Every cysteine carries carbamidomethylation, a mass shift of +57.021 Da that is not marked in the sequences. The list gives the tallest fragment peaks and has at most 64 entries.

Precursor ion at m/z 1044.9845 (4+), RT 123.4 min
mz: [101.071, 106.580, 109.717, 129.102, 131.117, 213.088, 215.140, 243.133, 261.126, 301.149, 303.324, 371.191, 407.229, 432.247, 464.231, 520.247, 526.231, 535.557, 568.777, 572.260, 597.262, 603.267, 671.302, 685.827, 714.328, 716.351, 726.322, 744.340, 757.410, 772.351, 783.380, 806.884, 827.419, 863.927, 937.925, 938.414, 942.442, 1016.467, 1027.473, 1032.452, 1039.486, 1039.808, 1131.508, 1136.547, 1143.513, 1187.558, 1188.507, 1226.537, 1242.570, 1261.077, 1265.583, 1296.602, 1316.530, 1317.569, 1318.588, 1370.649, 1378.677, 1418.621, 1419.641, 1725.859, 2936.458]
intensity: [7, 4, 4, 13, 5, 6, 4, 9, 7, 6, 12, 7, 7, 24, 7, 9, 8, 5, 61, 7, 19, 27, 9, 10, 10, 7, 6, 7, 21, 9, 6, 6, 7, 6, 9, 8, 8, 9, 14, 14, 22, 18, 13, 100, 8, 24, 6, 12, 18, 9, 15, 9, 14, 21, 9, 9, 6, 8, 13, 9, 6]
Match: KAPEDIEGSDTVQIELPESSFESYM[Oxidation]LEPPDLSYETSK (good)
PTMs: oxidation on M25
Monoisotopic mass: 4175.9144 Da
Precursor mass error: -1.3 ppm
Share of listed intensity explained: 50%
Bond coverage: 14 of 36
Precursor neutral mass: 4175.909 Da
Residues the ladder does not order: K1-E7, G8-T11, I14-E15, P17-M25, S32-Y33, E34-K37
Peak assignments: 1136.547 -> y10+ | 568.777 -> y10++ | 1039.486 -> y9+ | 1242.570 -> b12+ | 1265.583 -> y11+ | 129.102 -> y1-H2O+ | 1226.537 -> y21++ | 714.328 -> y6+ | 685.827 -> b13++ | 243.133 -> IE internal | 1370.649 -> b13+ | 1725.859 -> b16+ | 520.247 -> y9++ | 942.442 -> y8+ | 1143.513 -> b11+ | 101.071 -> imm Q | 261.126 -> M[Oxidation]L internal | 572.260 -> b11++ | 827.419 -> y7+ | 464.231 -> y4+ | 371.191 -> QIE internal | 1378.677 -> y12+ | 213.088 -> PD internal | 806.884 -> b15++ | 783.380 -> b7+ | 215.140 -> IE-CO internal

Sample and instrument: Digestion protease: trypsin. Dissociation method: HCD.